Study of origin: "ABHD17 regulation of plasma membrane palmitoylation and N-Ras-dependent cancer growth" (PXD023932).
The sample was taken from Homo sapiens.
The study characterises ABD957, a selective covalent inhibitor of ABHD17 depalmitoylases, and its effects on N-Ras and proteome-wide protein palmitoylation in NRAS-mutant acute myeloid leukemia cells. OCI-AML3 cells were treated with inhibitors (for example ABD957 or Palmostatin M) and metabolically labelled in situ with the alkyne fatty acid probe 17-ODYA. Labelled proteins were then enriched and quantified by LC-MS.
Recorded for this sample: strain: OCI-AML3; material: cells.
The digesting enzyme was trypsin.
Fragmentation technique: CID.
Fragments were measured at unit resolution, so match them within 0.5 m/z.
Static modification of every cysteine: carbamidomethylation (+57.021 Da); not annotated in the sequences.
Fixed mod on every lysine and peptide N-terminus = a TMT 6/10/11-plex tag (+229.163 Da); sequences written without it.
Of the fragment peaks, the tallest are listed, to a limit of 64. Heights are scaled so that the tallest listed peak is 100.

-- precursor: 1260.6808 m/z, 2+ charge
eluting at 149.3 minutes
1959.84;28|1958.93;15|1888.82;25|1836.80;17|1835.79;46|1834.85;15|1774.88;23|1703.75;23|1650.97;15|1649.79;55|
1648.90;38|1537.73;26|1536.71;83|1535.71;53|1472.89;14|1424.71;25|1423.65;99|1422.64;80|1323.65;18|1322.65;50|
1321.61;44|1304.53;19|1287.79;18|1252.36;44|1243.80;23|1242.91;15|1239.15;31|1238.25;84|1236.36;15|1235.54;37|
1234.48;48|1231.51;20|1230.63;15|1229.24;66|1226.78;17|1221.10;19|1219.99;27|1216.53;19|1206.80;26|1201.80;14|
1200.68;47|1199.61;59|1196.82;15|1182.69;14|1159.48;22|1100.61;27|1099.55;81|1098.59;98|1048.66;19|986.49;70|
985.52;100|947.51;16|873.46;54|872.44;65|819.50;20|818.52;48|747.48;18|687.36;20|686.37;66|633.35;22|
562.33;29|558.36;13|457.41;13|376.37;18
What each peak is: 376.37 -> y1 | 562.33 -> y2 | 633.35 -> y3 | 747.48 -> y4 | 818.52 -> y5 | 947.51 -> y6 | 1048.66 -> y7 | 1234.48 -> y9 | 1321.61 -> y10 | 1422.64 -> y11 | 1535.71 -> y12 | 1648.90 -> y13 | 1834.85 -> y14 | 457.41 -> b2 | 558.36 -> b3 | 686.37 -> b4 | 872.44 -> b5 | 985.52 -> b6 | 1098.59 -> b7 | 1199.61 -> b8 | 1472.89 -> b11 | 1958.93 -> b16 | 1159.48 -> y8-18 | 1216.53 -> y9-18 | 1304.53 -> y10-17 | 1182.69 -> b8-17 | 687.36 -> b4+i | 819.50 -> y5+i | 986.49 -> b6+i | 1099.55 -> b7+i | 1200.68 -> b8+i | 1235.54 -> y9+i
Top candidate: INTQWLLTSGT[Formyl]TEANAWK (70%); INTQWLLTS[Formyl]GTTEANAWK (15%)
The fragments leave the site open.
Species: Streptomyces avidinii | Measured neutral mass: 2519.347 Da